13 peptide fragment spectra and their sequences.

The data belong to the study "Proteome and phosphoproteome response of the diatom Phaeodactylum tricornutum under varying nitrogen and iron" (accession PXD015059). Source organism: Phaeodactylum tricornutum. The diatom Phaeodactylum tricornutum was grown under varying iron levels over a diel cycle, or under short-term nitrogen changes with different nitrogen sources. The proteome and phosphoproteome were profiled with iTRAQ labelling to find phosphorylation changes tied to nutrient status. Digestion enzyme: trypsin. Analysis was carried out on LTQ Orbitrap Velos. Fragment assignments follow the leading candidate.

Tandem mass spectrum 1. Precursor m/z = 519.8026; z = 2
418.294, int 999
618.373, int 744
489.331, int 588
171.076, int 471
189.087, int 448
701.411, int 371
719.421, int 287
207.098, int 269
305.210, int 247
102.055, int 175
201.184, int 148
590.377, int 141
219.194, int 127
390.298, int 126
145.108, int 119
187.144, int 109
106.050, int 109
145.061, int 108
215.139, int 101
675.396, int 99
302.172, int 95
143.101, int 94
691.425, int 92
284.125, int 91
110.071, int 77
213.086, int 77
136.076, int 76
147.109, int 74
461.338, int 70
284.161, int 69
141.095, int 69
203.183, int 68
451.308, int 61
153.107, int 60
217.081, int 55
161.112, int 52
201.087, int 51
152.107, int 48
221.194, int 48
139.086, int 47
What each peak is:
- 102.055: Imm-E
- 106.050: y1
- 187.144: TL-CO internal
- 189.087: y2-H2O
- 201.087: AE internal
- 207.098: y2
- 215.139: TL internal
- 302.172: y3-H2O
- 305.210: tag ion
- 390.298: a1
- 418.294: b1
- 461.338: a2
- 489.331: b2
- 590.377: a3
- 618.373: b3
- 691.425: a4
- 701.411: b4-H2O
- 719.421: b4
What it could be:
1. (+304.21)-LAETLTS	very high
Error: -0.5 ppm
Species: Phaeodactylum tricornutum

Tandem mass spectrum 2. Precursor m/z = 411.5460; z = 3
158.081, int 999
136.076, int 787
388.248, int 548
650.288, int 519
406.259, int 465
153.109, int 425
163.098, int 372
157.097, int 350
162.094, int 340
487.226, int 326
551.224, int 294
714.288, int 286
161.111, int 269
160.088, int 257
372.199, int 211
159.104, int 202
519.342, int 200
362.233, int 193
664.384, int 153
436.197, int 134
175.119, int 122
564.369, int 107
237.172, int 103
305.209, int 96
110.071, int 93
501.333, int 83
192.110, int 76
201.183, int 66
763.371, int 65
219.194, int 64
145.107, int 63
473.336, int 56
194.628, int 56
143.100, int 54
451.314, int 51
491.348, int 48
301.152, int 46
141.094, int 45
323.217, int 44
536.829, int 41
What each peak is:
- 136.076: Imm-Y
- 175.119: y1
- 372.199: y3-CH4SO
- 406.259: b1
- 436.197: y3
- 487.226: y4-CH4SO
- 491.348: a2
- 501.333: b2-H2O
- 519.342: b2
- 551.224: y4
- 650.288: y5-CH4SO
- 714.288: y5
- 763.371: y6-CH4SO
What it could be:
1. (+304.21)-TIYDNM(+15.99)R	very high
Error: -1.0 ppm
Species: Phaeodactylum tricornutum

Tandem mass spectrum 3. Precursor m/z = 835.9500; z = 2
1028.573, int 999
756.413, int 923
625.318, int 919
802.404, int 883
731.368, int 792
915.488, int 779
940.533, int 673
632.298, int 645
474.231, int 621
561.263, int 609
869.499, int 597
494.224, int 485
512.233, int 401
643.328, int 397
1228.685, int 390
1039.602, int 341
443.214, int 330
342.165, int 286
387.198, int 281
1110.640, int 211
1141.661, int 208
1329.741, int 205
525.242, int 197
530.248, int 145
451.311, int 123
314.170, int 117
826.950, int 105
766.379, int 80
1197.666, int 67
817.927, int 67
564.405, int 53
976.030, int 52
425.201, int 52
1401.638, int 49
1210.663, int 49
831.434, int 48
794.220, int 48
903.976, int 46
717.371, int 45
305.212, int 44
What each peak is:
- 314.170: a3
- 342.165: b3
- 387.198: y3
- 425.201: b4-H2O
- 443.214: b4
- 474.231: y4
- 512.233: b5-H2O
- 530.248: b5
- 561.263: y5
- 625.318: b6-H2O
- 632.298: y6
- 643.328: b6
- 731.368: y7
- 756.413: b7
- 802.404: y8
- 826.950: p-H2O++
- 869.499: b8
- 915.488: y9
- 940.533: b9
- 1028.573: y10
- 1039.602: b10
- 1110.640: b11
- 1141.661: y11
- 1197.666: b12
- 1228.685: y12
- 1329.741: y13
What it could be:
1. (+42.01)-ADLTSILLAVASSPDR	very high
Error: -1.9 ppm
Species: Phaeodactylum tricornutum

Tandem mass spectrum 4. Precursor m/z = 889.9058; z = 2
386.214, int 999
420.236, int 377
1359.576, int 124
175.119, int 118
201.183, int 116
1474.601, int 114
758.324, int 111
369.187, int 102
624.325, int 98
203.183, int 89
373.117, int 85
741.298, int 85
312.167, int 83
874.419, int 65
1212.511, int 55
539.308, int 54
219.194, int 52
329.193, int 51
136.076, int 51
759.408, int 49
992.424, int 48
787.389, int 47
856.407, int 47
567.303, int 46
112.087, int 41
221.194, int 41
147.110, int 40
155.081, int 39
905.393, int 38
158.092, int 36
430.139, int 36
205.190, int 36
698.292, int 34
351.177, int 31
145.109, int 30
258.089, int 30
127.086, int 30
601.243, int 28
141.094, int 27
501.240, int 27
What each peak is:
- 112.087: Imm-R-NH3
- 127.086: GP-CO internal
- 136.076: Imm-Y
- 155.081: GP internal
- 158.092: y1-NH3
- 175.119: y1
- 258.089: PC(+57.02) internal
- 312.167: y3-NH3
- 329.193: y3
- 369.187: y4-NH3
- 373.117: PC(+57.02)D internal
- 386.214: y4
- 420.236: b1
- 430.139: PC(+57.02)DG internal
- 501.240: y5
- 539.308: a2
- 567.303: b2
- 624.325: b3
- 741.298: y7-NH3
- 758.324: y7
- 787.389: b4
- 856.407: b5-H2O
- 874.419: b5
- 905.393: y8
- 992.424: y9
- 1212.511: y11
- 1359.576: y12
What it could be:
1. (+304.21)-DFGYSFPC(+57.02)DGPGR	very high
Error: -3.7 ppm
Species: Phaeodactylum tricornutum

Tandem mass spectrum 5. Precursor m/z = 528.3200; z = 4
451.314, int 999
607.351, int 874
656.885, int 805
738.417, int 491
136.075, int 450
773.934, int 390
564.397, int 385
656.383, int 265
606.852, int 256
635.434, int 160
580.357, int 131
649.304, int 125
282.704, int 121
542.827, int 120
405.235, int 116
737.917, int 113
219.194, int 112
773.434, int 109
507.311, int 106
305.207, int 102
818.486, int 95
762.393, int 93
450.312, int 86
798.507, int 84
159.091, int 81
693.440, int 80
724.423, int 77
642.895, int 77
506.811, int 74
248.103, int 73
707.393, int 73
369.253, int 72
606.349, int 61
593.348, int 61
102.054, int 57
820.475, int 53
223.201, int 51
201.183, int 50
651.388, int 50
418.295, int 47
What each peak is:
- 102.054: Imm-E
- 136.075: Imm-Y
- 282.704: y2++
- 369.253: b1++
- 451.314: y1
- 507.311: b3++
- 542.827: b4++
- 564.397: y2
- 607.351: b5++
- 635.434: y3
- 656.885: b6++
- 738.417: b7++
- 773.934: b8++
What it could be:
1. (+304.21)-K(+304.21)FEAEVYALK(+304.21)	very high
Error: -4.4 ppm
Species: Phaeodactylum tricornutum

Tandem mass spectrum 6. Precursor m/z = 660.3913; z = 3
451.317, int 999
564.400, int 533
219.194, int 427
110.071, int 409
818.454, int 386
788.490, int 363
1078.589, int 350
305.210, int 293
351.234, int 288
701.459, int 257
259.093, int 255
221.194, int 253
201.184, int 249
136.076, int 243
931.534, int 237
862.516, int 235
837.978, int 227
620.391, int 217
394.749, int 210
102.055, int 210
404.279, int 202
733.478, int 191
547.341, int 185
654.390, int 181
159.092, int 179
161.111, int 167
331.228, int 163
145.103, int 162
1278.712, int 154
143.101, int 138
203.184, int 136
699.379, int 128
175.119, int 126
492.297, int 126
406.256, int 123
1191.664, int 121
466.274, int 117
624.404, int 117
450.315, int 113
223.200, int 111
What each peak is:
- 305.210: tag ion
- 331.228: y3++
- 404.279: b1
- 451.317: y1
- 564.400: y2
- 654.390: p-H2O+++
- 818.454: b5
- 931.534: b6
What it could be:
1. (+304.21)-VALDDLAGSTAPLK(+304.21)	high
Error: -2.0 ppm
Species: Phaeodactylum tricornutum

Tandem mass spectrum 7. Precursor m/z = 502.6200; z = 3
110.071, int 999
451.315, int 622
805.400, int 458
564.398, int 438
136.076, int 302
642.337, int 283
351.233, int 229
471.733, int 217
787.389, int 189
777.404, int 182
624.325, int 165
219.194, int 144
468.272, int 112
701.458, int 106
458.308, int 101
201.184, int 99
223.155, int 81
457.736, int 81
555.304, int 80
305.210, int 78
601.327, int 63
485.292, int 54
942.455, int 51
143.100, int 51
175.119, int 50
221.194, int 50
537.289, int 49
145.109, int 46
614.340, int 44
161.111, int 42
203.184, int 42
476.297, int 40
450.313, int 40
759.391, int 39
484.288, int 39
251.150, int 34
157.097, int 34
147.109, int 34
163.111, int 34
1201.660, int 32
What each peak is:
- 110.071: Imm-H
- 136.076: Imm-Y
- 223.155: HI-CO internal
- 251.150: HI internal
- 305.210: tag ion
- 351.233: y3++
- 451.315: y1
- 468.272: b1
- 471.733: b5++
- 537.289: b2-H2O
- 555.304: b2
- 564.398: y2
- 614.340: a3
- 624.325: b3-H2O
- 642.337: b3
- 701.458: y3
- 777.404: a4
- 787.389: b4-H2O
- 805.400: b4
- 942.455: b5
What it could be:
1. (+304.21)-YSSYHIK(+304.21)	very high
Error: -7.8 ppm
Species: Phaeodactylum tricornutum

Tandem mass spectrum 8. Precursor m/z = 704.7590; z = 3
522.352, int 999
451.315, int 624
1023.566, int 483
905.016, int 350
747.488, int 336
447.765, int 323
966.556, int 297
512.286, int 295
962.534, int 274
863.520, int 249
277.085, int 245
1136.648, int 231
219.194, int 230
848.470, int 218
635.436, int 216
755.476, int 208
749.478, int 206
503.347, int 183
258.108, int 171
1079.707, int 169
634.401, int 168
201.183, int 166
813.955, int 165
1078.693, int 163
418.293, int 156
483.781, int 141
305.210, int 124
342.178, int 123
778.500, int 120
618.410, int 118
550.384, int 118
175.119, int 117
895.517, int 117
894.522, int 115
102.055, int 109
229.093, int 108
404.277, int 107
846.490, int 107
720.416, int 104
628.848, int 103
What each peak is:
- 305.210: tag ion
- 418.293: b1
- 451.315: y1
- 550.384: y2
- 778.500: y4
- 895.517: b6
- 966.556: b7
What it could be:
1. (+304.21)-LSSFVGAIAIADLVK(+304.21)	high
Error: -12.5 ppm
Species: Phaeodactylum tricornutum

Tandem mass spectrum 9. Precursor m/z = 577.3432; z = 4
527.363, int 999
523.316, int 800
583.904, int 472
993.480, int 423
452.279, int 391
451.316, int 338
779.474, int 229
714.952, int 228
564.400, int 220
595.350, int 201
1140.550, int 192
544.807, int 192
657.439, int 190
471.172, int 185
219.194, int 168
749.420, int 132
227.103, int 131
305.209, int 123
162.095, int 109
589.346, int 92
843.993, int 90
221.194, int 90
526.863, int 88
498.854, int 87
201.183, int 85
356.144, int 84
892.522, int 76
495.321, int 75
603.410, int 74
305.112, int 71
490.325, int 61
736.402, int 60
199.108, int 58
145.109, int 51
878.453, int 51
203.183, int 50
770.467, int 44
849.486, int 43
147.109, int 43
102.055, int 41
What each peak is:
- 102.055: Imm-E
- 199.108: PE-CO internal
- 227.103: PE internal
- 305.209: tag ion
- 356.144: PEE internal
- 451.316: y1
- 452.279: b1
- 471.172: PEED internal
- 490.325: GK(+304.21) internal
- 495.321: a2
- 498.854: y3++
- 523.316: b2
- 527.363: y4++
- 564.400: y2
- 583.904: y5++
- 595.350: y10+++
- 603.410: LGK(+304.21) internal
- 657.439: y6++
- 714.952: y7++
- 770.467: y8-H2O++
- 779.474: y8++
- 843.993: y9++
- 878.453: b5
- 892.522: y10++
- 993.480: b6
- 1140.550: b7
What it could be:
1. (+304.21)-FAPEEDFLGK(+304.21)LK(+304.21)	very high
Error: -0.6 ppm
Species: Phaeodactylum tricornutum

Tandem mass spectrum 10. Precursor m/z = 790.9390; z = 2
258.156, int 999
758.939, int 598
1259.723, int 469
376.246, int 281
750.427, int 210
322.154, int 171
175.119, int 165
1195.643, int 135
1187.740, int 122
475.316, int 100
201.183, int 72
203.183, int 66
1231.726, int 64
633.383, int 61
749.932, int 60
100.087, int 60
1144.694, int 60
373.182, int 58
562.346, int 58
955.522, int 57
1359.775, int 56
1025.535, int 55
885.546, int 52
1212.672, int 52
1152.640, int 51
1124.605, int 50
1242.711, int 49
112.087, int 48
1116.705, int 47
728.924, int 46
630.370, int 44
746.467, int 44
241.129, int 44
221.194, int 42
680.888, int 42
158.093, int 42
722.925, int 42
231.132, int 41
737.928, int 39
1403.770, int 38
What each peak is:
- 112.087: Imm-R-NH3
- 158.093: y1-NH3
- 175.119: y1
- 258.156: y2-CH4SO
- 322.154: y2
- 373.182: y3-CH4SO
- 376.246: b1
- 475.316: b2
- 562.346: b3
- 630.370: b9++
- 633.383: b4
- 746.467: b5
- 758.939: p-CH4SO++
- 885.546: b6-NH3
- 955.522: y8-CH4SO
- 1116.705: a8
- 1144.694: b8
- 1231.726: a9
- 1242.711: b9-NH3
- 1259.723: b9
What it could be:
1. (+304.21)-AVSALRLEDM(+15.99)R	very high
Error: -1.5 ppm
Species: Phaeodactylum tricornutum

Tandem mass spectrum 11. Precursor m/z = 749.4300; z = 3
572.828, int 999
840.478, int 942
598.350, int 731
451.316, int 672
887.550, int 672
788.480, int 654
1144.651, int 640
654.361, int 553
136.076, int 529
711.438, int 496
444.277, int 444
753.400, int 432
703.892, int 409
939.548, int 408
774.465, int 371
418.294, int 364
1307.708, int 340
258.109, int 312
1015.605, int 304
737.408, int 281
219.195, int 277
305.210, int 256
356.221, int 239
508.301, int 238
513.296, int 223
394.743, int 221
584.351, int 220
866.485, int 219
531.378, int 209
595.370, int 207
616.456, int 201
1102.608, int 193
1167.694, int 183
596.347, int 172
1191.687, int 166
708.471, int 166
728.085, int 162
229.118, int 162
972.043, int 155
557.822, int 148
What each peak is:
- 305.210: tag ion
- 356.221: y3++
- 451.316: y1
- 711.438: y3
- 728.085: p-CH4SO+++
- 840.478: y4
- 939.548: y5
- 1307.708: b8
What it could be:
1. (+304.21)-NC(+57.02)M(+15.99)EIILLVEM(+15.99)LK(+304.21)	high
Error: +15.0 ppm
Species: Phaeodactylum tricornutum

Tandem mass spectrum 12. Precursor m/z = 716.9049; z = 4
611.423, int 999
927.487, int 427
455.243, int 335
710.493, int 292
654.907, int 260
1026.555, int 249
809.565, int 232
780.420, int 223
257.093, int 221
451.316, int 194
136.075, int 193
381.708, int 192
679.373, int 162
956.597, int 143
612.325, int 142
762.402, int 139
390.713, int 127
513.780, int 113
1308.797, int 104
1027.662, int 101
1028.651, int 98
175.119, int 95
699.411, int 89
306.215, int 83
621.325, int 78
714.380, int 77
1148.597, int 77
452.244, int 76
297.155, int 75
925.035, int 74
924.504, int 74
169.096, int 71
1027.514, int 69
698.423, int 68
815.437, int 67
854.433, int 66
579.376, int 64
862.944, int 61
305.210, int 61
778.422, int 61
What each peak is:
- 169.096: PA internal
- 175.119: y1
- 305.210: tag ion
- 306.215: y5++
- 452.244: b1
- 611.423: y5
- 654.907: y12++
- 679.373: b4
- 698.423: y13++
- 710.493: y6
- 762.402: b5-H2O
- 780.420: b5
- 809.565: y7
- 927.487: b6
- 956.597: y8
- 1026.555: b7
- 1308.797: y12
What it could be:
1. (+304.21)-M(+15.99)AGVTFVQSVESPALAM(+15.99)VVPLLLR	very high
Error: +1.6 ppm
Species: Phaeodactylum tricornutum

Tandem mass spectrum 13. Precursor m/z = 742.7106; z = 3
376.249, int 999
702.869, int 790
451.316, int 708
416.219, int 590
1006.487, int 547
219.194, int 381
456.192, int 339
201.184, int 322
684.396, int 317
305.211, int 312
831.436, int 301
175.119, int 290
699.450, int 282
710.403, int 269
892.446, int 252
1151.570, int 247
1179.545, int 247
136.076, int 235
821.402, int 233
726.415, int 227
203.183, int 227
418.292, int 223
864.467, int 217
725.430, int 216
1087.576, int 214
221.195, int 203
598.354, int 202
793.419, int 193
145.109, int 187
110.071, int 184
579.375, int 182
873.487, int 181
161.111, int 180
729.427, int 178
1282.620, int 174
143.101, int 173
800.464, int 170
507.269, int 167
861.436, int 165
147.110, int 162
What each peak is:
- 175.119: y1
- 305.211: tag ion
- 376.249: b1
- 456.192: PPNM(+15.99) internal
- 684.396: b4
- 729.427: y7-CH4SO
- 793.419: y7
- 800.464: y8-CH4SO
- 831.436: b5
- 864.467: y8
- 1087.576: y11-CH4SO
- 1151.570: y11
- 1282.620: y12
What it could be:
1. (+304.21)-APPNM(+15.99)IMGTEAGTM(+15.99)LTVR	high
Error: -2.8 ppm